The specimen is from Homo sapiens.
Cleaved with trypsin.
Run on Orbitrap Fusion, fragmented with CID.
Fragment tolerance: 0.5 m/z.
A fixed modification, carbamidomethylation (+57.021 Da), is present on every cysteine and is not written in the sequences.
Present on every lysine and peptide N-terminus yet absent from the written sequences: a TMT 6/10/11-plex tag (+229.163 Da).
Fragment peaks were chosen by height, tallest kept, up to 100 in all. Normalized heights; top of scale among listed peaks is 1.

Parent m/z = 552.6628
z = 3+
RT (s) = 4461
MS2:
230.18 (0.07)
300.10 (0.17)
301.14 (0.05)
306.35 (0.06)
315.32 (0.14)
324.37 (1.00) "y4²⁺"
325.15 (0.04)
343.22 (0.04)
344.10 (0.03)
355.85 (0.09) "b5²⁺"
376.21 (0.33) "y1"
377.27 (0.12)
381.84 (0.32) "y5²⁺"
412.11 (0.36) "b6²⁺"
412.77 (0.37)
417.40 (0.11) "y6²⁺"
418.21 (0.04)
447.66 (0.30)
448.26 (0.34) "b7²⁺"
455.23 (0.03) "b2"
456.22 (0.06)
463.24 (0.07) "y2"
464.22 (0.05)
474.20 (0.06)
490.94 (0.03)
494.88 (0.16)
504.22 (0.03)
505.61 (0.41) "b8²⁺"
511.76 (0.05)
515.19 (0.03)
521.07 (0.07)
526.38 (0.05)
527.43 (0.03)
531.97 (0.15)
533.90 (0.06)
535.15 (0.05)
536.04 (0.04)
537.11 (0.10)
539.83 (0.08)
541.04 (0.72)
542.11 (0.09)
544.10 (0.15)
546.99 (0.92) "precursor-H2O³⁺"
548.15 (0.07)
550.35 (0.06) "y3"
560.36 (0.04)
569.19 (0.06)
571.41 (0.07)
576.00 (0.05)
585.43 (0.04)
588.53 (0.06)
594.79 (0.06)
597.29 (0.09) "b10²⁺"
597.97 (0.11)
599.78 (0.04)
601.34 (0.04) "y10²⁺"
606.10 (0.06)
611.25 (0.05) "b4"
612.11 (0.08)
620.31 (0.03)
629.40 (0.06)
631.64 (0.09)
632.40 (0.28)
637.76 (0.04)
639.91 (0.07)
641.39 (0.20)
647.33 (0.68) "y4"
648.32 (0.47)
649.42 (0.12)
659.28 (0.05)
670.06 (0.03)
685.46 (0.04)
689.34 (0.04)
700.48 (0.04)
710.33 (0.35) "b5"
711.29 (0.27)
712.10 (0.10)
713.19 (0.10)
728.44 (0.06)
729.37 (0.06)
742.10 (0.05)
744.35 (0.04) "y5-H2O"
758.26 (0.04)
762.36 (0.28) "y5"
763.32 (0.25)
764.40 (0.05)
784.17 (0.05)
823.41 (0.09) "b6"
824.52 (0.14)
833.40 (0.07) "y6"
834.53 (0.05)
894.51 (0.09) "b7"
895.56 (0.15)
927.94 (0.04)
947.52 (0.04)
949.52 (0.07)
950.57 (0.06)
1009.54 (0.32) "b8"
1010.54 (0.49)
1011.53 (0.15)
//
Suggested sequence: PQVGVIADPSSK, probability 0.99
Modified residues: only the fixed ones
Monoisotopic mass: 1654.9660 Da
Share of listed intensity explained: 43%
Cleavages seen: 9 of 11
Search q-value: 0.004
Observed mass: 1654.967 Da